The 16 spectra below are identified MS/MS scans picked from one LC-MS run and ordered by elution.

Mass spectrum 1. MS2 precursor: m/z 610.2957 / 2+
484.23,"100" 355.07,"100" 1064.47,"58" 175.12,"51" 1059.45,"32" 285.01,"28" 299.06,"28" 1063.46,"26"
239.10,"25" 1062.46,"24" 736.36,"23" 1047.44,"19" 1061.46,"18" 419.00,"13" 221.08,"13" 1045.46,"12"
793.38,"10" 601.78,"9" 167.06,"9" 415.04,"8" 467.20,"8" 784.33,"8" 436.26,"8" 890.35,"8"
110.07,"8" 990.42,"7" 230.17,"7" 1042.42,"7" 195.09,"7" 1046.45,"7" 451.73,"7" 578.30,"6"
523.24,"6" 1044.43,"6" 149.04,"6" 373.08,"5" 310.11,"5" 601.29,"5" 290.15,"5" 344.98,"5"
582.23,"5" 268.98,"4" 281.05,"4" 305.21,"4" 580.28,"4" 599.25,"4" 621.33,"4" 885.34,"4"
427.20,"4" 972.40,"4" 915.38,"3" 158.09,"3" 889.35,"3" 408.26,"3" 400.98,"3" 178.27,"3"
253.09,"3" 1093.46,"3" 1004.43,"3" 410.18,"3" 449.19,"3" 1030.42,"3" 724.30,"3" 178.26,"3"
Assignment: (+304.21)-MGQDGHDR
Estimated confidence: 0.99
Mass error: +2.7 ppm; Taxon: Mus musculus
Labelled peaks: 110.07: Imm-H | 158.09: y1-NH3 | 175.12: y1 | 290.15: y2 | 305.21: whole tag | 310.11: internal-DGH | 408.26: a1 | 410.18: y3-NH3 | 427.20: y3 | 436.26: b1 | 467.20: y4-NH3 | 484.23: y4 | 523.24: b7^2 | 582.23: y5-NH3 | 599.25: y5 | 601.29: prec-H2O^2 | 601.78: prec-NH3^2 | 621.33: b3 | 736.36: b4 | 784.33: y7 | 793.38: b5 | 1045.46: b7

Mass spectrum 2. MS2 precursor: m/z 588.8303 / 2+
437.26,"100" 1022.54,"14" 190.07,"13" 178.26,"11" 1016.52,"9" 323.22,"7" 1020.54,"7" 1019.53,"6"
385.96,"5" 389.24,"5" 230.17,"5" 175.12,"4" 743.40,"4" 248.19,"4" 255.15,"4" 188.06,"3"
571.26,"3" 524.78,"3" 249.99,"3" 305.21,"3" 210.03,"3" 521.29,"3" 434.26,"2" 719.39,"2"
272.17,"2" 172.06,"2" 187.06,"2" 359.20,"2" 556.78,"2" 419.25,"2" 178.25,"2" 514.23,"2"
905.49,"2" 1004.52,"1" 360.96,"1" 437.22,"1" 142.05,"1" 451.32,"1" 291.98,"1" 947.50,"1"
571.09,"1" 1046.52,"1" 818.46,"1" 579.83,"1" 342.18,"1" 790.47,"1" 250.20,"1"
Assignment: (+304.21)-ESPTVSPR
Estimated confidence: 0.90
Mass error: -0.9 ppm; Taxon: Mus musculus
Labelled peaks: 175.12: y1 | 255.15: y2-NH3 | 272.17: y2 | 305.21: whole tag | 342.18: y3-NH3 | 359.20: y3 | 434.26: b1 | 521.29: b2 | 579.83: prec-H2O^2 | 719.39: b4 | 743.40: y7 | 790.47: a5 | 818.46: b5 | 905.49: b6

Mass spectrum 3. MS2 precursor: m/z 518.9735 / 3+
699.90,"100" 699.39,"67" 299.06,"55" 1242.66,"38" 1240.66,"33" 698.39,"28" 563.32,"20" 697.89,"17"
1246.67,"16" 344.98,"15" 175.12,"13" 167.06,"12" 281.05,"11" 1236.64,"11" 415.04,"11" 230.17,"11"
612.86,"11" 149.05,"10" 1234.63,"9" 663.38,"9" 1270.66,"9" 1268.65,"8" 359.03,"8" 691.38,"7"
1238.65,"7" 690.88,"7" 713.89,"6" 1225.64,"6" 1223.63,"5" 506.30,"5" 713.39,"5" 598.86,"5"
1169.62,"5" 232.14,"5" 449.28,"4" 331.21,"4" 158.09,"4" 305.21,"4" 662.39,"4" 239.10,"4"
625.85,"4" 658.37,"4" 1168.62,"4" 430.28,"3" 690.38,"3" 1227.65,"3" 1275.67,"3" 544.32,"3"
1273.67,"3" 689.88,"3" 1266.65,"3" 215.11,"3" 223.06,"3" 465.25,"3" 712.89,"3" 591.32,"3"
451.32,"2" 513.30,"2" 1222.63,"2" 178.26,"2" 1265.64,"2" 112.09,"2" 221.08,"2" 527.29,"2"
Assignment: (+304.21)-C(+57.02)K(+304.21)NNVVGR
Estimated confidence: 0.90
Mass error: +1.9 ppm; Taxon: Mus musculus
Labelled peaks: 112.09: Imm-R-NH3 | 158.09: y1-NH3 | 175.12: y1 | 215.11: y2-NH3 | 232.14: y2 | 305.21: whole tag | 331.21: y3 | 430.28: y4 | 449.28: b2^2 | 465.25: b1 | 506.30: b3^2 | 513.30: prec-NH3^3 | 527.29: y5-NH3 | 544.32: y5 | 563.32: b4^2 | 612.86: b5^2 | 658.37: y6 | 662.39: b6^2

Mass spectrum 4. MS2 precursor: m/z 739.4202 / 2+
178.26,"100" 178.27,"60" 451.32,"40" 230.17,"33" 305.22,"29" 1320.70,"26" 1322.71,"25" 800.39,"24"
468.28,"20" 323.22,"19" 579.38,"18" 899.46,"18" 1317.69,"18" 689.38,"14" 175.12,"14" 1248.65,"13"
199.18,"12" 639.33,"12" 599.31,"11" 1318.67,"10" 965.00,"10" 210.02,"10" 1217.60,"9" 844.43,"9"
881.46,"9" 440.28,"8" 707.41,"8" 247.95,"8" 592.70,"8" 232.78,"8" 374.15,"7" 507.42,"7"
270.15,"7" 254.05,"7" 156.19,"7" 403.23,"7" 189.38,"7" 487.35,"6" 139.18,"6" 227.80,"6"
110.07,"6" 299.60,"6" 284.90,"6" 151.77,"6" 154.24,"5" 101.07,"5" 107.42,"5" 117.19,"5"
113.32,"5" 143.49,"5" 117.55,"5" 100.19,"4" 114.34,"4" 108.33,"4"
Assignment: (+304.21)-YMNSVQK(+304.21)
Estimated confidence: 0.95
Mass error: +0.2 ppm; Taxon: Mus musculus
Labelled peaks: 101.07: Imm-Q | 305.22: whole tag | 440.28: a1 | 451.32: y1 | 468.28: b1 | 579.38: y2 | 599.31: b2 | 800.39: b4 | 881.46: b5-H2O | 899.46: b5

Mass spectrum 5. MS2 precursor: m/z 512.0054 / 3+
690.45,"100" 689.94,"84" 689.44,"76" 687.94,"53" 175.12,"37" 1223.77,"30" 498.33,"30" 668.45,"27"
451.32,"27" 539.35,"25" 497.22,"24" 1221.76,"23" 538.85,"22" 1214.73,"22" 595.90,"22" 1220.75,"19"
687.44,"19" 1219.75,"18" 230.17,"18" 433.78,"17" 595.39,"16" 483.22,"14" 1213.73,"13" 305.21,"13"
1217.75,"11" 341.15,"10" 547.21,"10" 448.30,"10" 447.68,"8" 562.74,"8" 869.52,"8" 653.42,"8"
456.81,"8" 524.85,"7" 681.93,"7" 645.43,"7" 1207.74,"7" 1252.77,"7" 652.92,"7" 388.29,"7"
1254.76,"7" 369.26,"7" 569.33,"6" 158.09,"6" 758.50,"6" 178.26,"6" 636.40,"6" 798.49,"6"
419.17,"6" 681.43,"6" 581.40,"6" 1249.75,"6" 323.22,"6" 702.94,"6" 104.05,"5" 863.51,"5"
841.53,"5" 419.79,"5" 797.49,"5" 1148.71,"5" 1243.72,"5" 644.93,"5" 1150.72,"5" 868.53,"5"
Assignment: (+304.21)-K(+304.21)EPLIVAR
Estimated confidence: 0.90
Mass error: +2.9 ppm; Taxon: Mus musculus
Labelled peaks: 158.09: y1-NH3 | 175.12: y1 | 305.21: whole tag | 369.26: b1^2 | 433.78: b2^2 | 538.85: b4^2 | 539.35: b4^2 M+1 | 595.39: b5^2 | 595.90: b5^2 M+1 | 644.93: b6^2 | 645.43: b6^2 M+1 | 668.45: y6 | 797.49: y7

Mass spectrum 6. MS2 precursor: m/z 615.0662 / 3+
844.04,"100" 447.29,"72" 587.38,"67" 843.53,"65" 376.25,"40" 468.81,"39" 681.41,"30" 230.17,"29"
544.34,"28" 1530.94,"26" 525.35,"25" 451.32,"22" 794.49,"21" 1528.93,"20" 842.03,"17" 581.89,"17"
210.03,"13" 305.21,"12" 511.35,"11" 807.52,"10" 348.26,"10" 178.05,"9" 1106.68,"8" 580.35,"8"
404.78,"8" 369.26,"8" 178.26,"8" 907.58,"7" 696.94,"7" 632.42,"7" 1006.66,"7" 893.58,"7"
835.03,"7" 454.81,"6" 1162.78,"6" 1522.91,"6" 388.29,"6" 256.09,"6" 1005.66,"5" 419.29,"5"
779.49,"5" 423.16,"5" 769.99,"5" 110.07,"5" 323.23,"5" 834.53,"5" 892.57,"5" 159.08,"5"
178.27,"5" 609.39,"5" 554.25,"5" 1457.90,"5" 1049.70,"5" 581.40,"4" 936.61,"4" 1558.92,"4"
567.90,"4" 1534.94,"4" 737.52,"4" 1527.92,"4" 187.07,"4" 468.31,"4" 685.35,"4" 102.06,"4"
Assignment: (+304.21)-K(+304.21)AQIITEK(+304.21)
Estimated confidence: 0.99
Mass error: +0.4 ppm; Taxon: Mus musculus
Labelled peaks: 102.06: Imm-E | 305.21: whole tag | 369.26: b1^2 | 404.78: b2^2 | 451.32: y1 | 468.81: b3^2 | 525.35: b4^2 | 581.89: b5^2 | 609.39: prec-NH3^3 | 632.42: b6^2 | 681.41: y3 | 696.94: b7^2 | 737.52: b1 | 794.49: y4 | 907.58: y5 | 936.61: b3 | 1049.70: b4 | 1106.68: y7 | 1162.78: b5

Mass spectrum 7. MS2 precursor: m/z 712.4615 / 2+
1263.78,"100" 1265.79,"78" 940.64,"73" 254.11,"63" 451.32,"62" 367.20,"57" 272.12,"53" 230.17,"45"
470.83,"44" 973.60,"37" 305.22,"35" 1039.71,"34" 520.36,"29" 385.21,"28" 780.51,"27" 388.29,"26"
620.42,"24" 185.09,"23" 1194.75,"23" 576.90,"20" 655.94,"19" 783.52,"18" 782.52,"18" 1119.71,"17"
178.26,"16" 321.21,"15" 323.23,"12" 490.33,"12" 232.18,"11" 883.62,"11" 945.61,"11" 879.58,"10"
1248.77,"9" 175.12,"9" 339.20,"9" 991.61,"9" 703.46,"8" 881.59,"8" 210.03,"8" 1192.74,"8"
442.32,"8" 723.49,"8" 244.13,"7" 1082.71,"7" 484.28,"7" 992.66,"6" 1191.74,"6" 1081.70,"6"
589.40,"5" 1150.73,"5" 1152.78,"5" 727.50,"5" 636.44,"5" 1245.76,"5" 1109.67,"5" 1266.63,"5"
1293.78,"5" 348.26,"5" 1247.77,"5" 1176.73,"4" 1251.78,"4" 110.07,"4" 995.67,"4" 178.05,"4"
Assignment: (+42.01)-AASLVGK(+304.21)K(+304.21)
Estimated confidence: 0.99
Mass error: +2.0 ppm; Taxon: Mus musculus
Labelled peaks: 185.09: b2 | 244.13: a3 | 254.11: b3-H2O | 272.12: b3 | 305.22: whole tag | 367.20: b4-H2O | 385.21: b4 | 451.32: y1 | 484.28: b5 | 490.33: internal-GK(+304.21) | 520.36: y4^2 | 576.90: y5^2 | 589.40: internal-VGK(+304.21) | 620.42: y6^2 | 655.94: y7^2 | 703.46: prec-H2O^2 | 883.62: y2 | 940.64: y3 | 945.61: a7 | 973.60: b7 | 1039.71: y4

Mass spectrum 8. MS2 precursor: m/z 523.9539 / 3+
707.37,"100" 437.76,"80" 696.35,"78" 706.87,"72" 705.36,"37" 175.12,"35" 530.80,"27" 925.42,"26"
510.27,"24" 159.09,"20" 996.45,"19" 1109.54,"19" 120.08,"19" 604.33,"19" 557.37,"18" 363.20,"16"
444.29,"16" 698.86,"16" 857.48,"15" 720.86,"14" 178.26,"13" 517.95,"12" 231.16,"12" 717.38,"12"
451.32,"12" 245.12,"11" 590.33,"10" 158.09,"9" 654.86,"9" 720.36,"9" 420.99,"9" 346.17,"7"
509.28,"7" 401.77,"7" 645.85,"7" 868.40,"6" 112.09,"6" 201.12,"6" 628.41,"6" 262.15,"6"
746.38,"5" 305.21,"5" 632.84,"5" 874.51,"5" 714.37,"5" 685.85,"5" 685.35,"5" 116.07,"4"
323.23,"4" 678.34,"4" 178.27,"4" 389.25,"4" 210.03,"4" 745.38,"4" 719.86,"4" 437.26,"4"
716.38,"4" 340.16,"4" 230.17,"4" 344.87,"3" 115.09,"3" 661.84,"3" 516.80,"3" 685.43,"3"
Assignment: (+304.21)-RLAGGDWFTSR
Estimated confidence: 0.99
Mass error: +0.9 ppm; Taxon: Mus musculus
Labelled peaks: 112.09: Imm-R-NH3 | 120.08: Imm-F | 158.09: y1-NH3 | 159.09: Imm-W | 175.12: y1 | 231.16: b1^2 | 245.12: y2-NH3 | 262.15: y2 | 305.21: whole tag | 323.23: b3^2 | 340.16: y5-NH3^2 | 346.17: y3-NH3 | 363.20: y3 | 437.76: b6^2 | 510.27: y4 | 517.95: prec-H2O^3 | 530.80: b7^2 | 557.37: b2-NH3 | 604.33: b8^2 | 628.41: b3-NH3 | 645.85: b9-H2O^2 | 654.86: b9^2 | 678.34: y5-H2O | 685.43: b4-NH3 | 696.35: y5 | 857.48: b6-NH3 | 868.40: y7 | 874.51: b6 | 925.42: y8 | 996.45: y9 | 1109.54: y10

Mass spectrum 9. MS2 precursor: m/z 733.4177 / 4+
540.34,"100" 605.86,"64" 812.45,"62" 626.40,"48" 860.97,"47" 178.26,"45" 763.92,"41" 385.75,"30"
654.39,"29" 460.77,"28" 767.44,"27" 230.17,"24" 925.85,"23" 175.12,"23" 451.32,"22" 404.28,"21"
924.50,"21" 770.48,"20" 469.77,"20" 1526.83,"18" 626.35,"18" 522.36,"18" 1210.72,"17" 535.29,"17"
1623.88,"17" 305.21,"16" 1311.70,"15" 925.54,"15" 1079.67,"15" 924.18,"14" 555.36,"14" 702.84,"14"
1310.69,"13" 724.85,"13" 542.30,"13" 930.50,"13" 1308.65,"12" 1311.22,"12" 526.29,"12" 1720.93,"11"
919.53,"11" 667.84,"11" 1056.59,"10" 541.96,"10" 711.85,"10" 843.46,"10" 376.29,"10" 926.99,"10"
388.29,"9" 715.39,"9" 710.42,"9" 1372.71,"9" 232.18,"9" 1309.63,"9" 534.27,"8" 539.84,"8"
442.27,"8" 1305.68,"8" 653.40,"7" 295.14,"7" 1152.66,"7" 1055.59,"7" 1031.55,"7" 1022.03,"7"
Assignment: (+304.21)-VK(+304.21)QDMPPPGGYGPIDYK(+304.21)R
Estimated confidence: 0.99
Mass error: +3.8 ppm; Taxon: Mus musculus
Labelled peaks: 175.12: y1 | 305.21: whole tag | 376.29: a1 | 385.75: y3^2 | 404.28: b1 | 540.34: b4^2 | 541.96: y12^3 | 542.30: y12^3 M+1 | 605.86: b5^2 | 654.39: b6^2 | 715.39: y10^2 | 763.92: y11^2 | 770.48: y3 | 812.45: y12^2 | 860.97: y13^2 | 1079.67: b4 | 1152.66: y7 | 1210.72: b5 | 1526.83: y11 | 1623.88: y12 | 1720.93: y13

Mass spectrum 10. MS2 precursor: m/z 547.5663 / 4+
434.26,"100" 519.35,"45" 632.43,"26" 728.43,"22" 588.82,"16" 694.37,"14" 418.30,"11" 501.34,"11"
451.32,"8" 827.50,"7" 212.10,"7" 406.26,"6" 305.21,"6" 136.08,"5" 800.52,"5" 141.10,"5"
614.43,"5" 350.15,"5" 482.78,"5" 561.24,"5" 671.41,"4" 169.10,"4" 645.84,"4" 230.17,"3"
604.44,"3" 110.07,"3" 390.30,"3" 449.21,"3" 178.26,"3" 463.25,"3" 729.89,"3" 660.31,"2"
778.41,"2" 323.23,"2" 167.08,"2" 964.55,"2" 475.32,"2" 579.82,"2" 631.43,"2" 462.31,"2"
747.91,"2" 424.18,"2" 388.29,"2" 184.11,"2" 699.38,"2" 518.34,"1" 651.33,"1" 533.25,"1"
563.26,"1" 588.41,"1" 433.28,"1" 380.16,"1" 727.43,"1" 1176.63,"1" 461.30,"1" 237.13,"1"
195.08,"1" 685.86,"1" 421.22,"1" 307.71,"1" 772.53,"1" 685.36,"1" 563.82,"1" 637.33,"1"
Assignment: (+304.21)-ITLPAPNPDHVGGYK(+304.21)
Estimated confidence: 0.99
Mass error: +0.7 ppm; Taxon: Mus musculus
Labelled peaks: 110.07: Imm-H | 136.08: Imm-Y | 141.10: internal-PA-CO | 169.10: internal-PA | 184.11: internal-PN-CO | 212.10: internal-PN | 237.13: internal-HV | 305.21: whole tag | 350.15: internal-PDH | 390.30: a1 | 418.30: b1 | 424.18: internal-PNPD | 449.21: internal-PDHV | 451.32: y1 | 463.25: y10^3 | 482.78: y6^2 | 501.34: b2-H2O | 519.35: b2 | 561.24: internal-PNPDH | 563.26: internal-PDHVGG | 579.82: y8-H2O^2 | 588.82: y8^2 | 604.44: a3 | 632.43: b3 | 637.33: y9-NH3^2 | 645.84: y9^2 | 660.31: internal-PNPDHV | 671.41: y3 | 685.36: y10-H2O^2 | 685.86: y10-NH3^2 | 694.37: y10^2 | 728.43: y4 | 729.89: y11^2 | 772.53: a5 | 778.41: y12^2 | 800.52: b5 | 827.50: y5 | 964.55: y6 | 1176.63: y8

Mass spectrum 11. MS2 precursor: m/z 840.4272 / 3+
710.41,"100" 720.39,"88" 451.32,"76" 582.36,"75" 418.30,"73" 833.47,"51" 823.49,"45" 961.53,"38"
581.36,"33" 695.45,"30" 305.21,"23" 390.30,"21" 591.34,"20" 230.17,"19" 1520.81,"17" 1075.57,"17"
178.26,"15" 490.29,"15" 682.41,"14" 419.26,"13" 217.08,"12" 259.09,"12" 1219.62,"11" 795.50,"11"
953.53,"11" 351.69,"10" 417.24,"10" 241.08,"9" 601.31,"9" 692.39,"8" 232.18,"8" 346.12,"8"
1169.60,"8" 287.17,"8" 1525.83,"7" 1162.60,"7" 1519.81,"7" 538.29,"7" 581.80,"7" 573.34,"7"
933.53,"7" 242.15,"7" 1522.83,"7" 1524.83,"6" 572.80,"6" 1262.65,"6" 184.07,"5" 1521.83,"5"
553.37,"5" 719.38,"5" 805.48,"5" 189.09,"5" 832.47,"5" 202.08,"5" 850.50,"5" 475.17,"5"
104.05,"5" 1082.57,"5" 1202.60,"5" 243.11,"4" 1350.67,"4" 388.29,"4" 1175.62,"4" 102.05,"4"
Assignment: (+304.21)-NATELQNSGMSEEELMK(+304.21)
Estimated confidence: 0.99
Mass error: +2.3 ppm; Taxon: Mus musculus
Labelled peaks: 102.05: Imm-E | 104.05: Imm-M | 184.07: internal-NS-H2O | 189.09: internal-SE-CO | 202.08: internal-NS | 217.08: internal-SE | 241.08: internal-EE-H2O | 242.15: internal-LQ | 243.11: internal-QN | 259.09: internal-EE | 305.21: whole tag | 346.12: internal-SEE | 419.26: b1 | 451.32: y1 | 475.17: internal-SEEE | 490.29: b2 | 573.34: b3-H2O | 582.36: y2 | 591.34: b3 | 692.39: a4 | 695.45: y3 | 720.39: b4 | 805.48: a5 | 833.47: b5 | 933.53: a6 | 953.53: y5 | 961.53: b6 | 1075.57: b7 | 1082.57: y6 | 1162.60: b8 | 1169.60: y7 | 1202.60: b9-NH3 | 1219.62: b9 | 1350.67: b10

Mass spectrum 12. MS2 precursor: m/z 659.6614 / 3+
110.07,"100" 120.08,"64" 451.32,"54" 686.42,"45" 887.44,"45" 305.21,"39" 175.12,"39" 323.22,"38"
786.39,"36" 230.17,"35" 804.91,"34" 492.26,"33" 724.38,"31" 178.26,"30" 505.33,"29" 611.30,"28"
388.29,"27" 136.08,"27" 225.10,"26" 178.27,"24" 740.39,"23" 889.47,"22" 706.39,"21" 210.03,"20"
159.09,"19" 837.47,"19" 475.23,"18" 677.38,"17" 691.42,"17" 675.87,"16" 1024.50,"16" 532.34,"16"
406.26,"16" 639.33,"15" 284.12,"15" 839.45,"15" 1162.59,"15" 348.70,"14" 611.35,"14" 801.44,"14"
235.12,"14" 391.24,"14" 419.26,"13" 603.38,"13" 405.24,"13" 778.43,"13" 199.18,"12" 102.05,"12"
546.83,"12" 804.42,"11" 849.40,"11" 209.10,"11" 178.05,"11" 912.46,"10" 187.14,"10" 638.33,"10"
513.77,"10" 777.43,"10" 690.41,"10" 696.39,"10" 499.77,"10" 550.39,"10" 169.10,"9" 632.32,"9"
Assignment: (+304.21)-TVWM(+15.99)DHTFFPGYR
Estimated confidence: 0.99
Mass error: +2.4 ppm; Taxon: Mus musculus
Labelled peaks: 110.07: Imm-H | 120.08: Imm-F | 136.08: Imm-Y | 159.09: Imm-W | 175.12: y1 | 305.21: whole tag | 406.26: b1 | 475.23: y4-NH3 | 492.26: y4 | 505.33: b2 | 638.33: prec-CH4SO^3 | 639.33: y5 | 691.42: b3 | 786.39: y6 | 887.44: y7 | 889.47: b5-CH4SO | 1024.50: y8

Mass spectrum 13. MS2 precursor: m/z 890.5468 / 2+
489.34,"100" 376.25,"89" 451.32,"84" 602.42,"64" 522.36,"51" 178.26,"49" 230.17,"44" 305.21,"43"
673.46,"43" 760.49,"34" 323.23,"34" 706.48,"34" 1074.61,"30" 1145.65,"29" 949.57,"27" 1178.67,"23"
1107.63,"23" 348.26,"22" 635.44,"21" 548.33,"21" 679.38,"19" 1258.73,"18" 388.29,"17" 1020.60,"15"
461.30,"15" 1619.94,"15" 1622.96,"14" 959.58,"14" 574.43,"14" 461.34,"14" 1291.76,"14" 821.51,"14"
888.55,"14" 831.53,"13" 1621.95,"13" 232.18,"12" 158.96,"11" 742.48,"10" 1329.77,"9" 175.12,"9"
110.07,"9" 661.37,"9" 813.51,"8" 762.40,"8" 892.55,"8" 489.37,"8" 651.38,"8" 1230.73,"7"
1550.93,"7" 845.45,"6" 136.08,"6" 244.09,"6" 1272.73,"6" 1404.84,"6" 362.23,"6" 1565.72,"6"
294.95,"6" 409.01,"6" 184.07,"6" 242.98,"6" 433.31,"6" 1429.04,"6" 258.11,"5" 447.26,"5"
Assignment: (+304.21)-ALIASAGADALAK(+304.21)
Estimated confidence: 0.99
Mass error: +2.2 ppm; Taxon: Mus musculus
Labelled peaks: 244.09: internal-GAD | 258.11: internal-ADA | 305.21: whole tag | 348.26: a1 | 376.25: b1 | 433.31: y1-H2O | 451.32: y1 | 461.34: a2 | 489.34: b2 | 522.36: y2 | 574.43: a3 | 602.42: b3 | 635.44: y3 | 673.46: b4 | 706.48: y4 | 742.48: b5-H2O | 760.49: b5 | 813.51: b6-H2O | 821.51: y5 | 831.53: b6 | 888.55: b7 | 892.55: y6 | 949.57: y7 | 959.58: b8 | 1020.60: y8 | 1074.61: b9 | 1107.63: y9 | 1145.65: b10 | 1178.67: y10 | 1230.73: a11 | 1258.73: b11 | 1291.76: y11 | 1329.77: b12 | 1404.84: y12

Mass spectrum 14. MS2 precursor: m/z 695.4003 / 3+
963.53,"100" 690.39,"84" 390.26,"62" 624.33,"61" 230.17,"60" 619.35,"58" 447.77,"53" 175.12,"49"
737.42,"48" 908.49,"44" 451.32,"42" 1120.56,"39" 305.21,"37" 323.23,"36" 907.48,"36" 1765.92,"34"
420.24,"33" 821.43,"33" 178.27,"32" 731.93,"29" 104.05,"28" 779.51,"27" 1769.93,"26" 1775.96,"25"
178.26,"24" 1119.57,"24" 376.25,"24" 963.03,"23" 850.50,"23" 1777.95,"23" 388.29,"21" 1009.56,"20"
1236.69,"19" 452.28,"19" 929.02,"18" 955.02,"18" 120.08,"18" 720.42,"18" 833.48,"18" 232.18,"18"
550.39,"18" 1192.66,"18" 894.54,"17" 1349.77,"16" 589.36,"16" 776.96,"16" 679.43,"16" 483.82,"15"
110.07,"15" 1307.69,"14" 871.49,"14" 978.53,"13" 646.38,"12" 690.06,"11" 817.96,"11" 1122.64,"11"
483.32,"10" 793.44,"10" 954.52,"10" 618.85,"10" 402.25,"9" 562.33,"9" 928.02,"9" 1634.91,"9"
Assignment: (+304.21)-DIK(+304.21)PDNFLMGIGR
Estimated confidence: 0.90
Mass error: +2.2 ppm; Taxon: Mus musculus
Labelled peaks: 104.05: Imm-M | 120.08: Imm-F | 175.12: y1 | 305.21: whole tag | 402.25: y4 | 420.24: b1 | 483.32: b3^2 | 589.36: b5^2 | 646.38: y6 | 793.44: y7 | 907.48: y8 | 1119.57: y10
Another precursor seems to contribute: (+304.21)-FGDLLNIDDTAK(+304.21)R, 3+, precursor 696.07. Ions: 624.33: b3 | 737.42: b4 | 779.51: y4 | 850.50: b5 | 894.54: y5 | 1009.56: y6 | 1122.64: y7 | 1192.66: b8 | 1236.69: y8 | 1307.69: b9 | 1349.77: y9 | 1634.91: y12

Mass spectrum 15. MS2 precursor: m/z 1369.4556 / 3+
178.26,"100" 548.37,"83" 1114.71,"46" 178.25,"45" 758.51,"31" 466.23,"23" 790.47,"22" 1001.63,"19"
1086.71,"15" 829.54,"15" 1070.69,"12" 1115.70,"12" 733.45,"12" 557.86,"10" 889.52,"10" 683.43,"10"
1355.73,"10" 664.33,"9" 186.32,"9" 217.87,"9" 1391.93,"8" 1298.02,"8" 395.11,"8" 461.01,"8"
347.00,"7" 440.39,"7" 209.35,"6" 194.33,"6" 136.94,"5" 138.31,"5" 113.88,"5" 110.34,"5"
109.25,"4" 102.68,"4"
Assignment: (+304.21)-K(+304.21)YTLPPGVDPTLVSSSLSPEGTLTVEAPLPK(+304.21)
Estimated confidence: 0.90
Mass error: +1.6 ppm; Taxon: Mus musculus
Labelled peaks: 466.23: internal-PPGVD | 548.37: y2 | 557.86: b4^2 | 683.43: b7^2 | 758.51: y4 | 790.47: b9^2 | 829.54: y5 | 889.52: b11^2 | 1001.63: b3 | 1086.71: a4 | 1114.71: b4

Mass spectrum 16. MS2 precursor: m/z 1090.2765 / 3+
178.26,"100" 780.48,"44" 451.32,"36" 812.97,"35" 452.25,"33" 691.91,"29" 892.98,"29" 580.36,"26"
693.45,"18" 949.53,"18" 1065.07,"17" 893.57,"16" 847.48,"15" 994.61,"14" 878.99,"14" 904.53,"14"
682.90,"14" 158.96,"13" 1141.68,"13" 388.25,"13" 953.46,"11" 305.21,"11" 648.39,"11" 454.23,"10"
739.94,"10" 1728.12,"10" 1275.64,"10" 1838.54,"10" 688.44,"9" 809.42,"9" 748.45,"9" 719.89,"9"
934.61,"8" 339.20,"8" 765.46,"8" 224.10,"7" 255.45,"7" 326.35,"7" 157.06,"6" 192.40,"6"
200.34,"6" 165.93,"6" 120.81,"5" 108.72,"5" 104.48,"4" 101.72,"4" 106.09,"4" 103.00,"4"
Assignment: (+304.21)-LRNPPVNSLSLEC(+57.02)LTEFTISLEK(+304.21)
Estimated confidence: 0.99
Mass error: +1.3 ppm; Taxon: Mus musculus
Labelled peaks: 305.21: whole tag | 451.32: y1 | 580.36: y2 | 648.39: b9^2 | 682.90: b10-H2O^2 | 688.44: b3 | 691.91: b10^2 | 693.45: y3 | 739.94: b11-NH3^2 | 748.45: b11^2 | 780.48: y4 | 812.97: b12^2 | 892.98: b13^2 | 893.57: y5 | 949.53: b14^2 | 994.61: y6 | 1141.68: y7

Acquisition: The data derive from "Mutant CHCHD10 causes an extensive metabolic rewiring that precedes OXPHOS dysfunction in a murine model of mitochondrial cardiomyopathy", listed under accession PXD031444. The specimen is from Mus musculus. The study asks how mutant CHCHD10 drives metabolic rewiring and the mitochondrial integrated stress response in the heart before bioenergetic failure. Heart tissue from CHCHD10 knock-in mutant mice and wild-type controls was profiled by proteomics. The sample: material: heart. The proteins underwent trypsin digestion. The measurements used Orbitrap Fusion Lumos as the mass spectrometer and HCD for fragmentation.